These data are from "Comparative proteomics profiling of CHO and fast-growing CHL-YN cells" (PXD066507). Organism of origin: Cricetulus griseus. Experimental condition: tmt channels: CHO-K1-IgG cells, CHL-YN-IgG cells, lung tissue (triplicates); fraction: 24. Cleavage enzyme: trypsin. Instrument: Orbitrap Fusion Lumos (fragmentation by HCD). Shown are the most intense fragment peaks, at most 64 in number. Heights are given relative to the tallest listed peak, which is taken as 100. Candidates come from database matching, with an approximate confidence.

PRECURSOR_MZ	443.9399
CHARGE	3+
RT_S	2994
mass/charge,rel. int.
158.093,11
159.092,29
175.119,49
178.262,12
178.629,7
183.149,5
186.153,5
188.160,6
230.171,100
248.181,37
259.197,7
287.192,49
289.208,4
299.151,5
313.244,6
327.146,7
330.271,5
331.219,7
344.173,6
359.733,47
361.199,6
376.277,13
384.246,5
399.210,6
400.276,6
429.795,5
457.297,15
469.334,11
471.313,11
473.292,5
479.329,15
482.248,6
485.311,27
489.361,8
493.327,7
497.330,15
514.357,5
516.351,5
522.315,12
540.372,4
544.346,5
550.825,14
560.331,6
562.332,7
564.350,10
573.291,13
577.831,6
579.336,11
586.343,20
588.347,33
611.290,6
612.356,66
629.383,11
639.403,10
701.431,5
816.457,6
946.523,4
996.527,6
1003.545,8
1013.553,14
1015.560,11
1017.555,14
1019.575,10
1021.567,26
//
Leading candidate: (+229.16)-GPLDK(+229.16)WR
Certainty: very strong, 99%
Competing matches: none
Mods: a TMT 6/10/11-plex tag on the N-terminus and a TMT 6/10/11-plex tag on K5
Calculated mass: 1328.7971 Da
Explained intensity: 49%
Bonds covered: 6 of 6
Neutral mass: 1328.798 Da
Stretches of unproven order: none
Ions assigned: y1 +R 175.12, y2 +W 361.20, y3(2+) +K(+229.16) 359.73, y6(2+) +PLD 522.32, b1 +(+229.16)-G 287.19, b2 +P 384.25, b3 +L 497.33, b4 +D 612.36, b5(2+) +K(+229.16) 485.31, y1-NH3 158.09, y2-NH3 344.17, y3-NH3 701.43, y4-NH3 816.46, a1 259.20, a3 469.33, imm. W 159.09, whole tag 230.17